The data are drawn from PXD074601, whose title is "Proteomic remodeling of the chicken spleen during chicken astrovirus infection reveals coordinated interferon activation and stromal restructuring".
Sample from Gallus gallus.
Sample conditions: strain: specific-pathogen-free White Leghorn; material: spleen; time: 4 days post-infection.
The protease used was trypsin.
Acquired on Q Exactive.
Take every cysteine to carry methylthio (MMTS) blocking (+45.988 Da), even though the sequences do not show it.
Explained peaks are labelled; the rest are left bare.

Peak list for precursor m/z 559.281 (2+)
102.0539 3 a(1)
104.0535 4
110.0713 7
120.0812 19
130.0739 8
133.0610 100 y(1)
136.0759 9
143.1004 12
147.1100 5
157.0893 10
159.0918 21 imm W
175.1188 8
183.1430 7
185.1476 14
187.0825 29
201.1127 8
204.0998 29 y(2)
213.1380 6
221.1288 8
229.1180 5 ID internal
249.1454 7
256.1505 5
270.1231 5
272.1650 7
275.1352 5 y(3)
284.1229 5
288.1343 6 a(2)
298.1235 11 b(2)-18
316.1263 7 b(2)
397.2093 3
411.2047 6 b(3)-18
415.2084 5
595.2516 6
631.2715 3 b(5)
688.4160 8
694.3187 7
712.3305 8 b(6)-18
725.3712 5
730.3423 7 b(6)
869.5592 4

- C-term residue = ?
  The residue is asparagine (N).

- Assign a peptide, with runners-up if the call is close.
  EWIDSVLAAN - 0.99